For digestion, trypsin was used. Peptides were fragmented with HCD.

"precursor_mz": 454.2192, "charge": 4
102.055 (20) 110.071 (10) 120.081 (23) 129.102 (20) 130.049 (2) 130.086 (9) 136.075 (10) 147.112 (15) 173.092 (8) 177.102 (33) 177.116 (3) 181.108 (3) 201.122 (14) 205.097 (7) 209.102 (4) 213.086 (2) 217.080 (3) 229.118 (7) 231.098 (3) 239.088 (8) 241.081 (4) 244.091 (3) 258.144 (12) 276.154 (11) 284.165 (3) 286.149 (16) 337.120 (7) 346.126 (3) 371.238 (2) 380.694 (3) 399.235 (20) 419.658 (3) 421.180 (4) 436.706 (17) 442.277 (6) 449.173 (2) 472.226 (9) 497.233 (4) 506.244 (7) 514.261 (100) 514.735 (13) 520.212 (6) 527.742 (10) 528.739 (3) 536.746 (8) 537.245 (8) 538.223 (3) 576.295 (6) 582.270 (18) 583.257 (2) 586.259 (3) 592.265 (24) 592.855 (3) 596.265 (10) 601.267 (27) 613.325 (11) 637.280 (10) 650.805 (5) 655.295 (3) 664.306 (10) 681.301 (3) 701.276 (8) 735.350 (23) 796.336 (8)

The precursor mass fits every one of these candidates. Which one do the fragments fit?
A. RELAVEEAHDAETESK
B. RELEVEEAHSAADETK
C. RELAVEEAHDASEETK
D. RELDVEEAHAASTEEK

RELDVEEAHAASTEEK (D).

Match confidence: almost certain, 99%
Fragment assignments:
- Imm-E, 102.055
- Imm-H, 110.071
- y1-H2O, 129.102
- y1-NH3, 130.086
- y1, 147.112
- int(AH-CO), 181.108
- int(LD-CO), 201.122
- int(AH), 209.102
- int(TE-H2O), 213.086
- int(LD), 229.118
- int(TE), 231.098
- y2-H2O, 258.144
- y2, 276.154
- b2, 286.149
- a3, 371.238
- b3, 399.235
- y8^2, 436.706
- y9^2, 472.226
- b4-NH3, 497.233
- y4, 506.244
- b4, 514.261
- y10-H2O^2, 527.742
- y10^2, 536.746
- y10^2+i, 537.245
- y11-H2O^2, 592.265
- y11^2, 601.267
- b5, 613.325
- y12^2, 650.805
- y6, 664.306
- y7, 735.350